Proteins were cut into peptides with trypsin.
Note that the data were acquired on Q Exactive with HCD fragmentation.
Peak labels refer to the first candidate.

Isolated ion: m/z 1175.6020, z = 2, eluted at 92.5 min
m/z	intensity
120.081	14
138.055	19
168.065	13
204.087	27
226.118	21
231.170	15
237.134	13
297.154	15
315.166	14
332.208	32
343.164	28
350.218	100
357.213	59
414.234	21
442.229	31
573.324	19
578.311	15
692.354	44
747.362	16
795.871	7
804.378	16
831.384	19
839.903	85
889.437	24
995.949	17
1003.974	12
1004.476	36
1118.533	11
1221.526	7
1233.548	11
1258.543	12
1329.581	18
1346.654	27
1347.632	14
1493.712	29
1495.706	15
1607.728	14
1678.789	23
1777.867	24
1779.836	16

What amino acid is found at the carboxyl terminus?
Leucine or isoleucine [L/I].

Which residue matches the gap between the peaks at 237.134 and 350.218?
Measured gap 113.084 versus residue mass 113.084: a match to leucine or isoleucine (L/I).

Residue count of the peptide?
22 residues.

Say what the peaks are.
231.170: y(2) +VL | 573.324: y(6) | 237.134: b(2) +HV | 350.218: b(3) +I | 578.311: b(5) +PM | 692.354: b(6) +N | 1118.533: b(10) | 1346.654: b(12) +DL | 1493.712: b(13) +F | 747.362: b(13) 2+ | 804.378: b(14) 2+ +N | 1678.789: b(15) +A | 839.903: b(15) 2+ | 1777.867: b(16) +V | 889.437: b(16) 2+ | 1003.974: b(19) 2+ +GDG | 332.208: b(3)-H2O | 795.871: b(14)-NH3 2+ | 831.384: b(15)-NH3 2+ | 120.081: F immonium

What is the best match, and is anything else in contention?
HVIPMNPNTNDLFNAVGDGIVL, near certain, 99%

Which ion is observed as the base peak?
The ion observed at m/z 350.218 is b(3). It represents the first 3 residues (HVI), charge 1+.

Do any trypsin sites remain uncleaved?
No missed sites.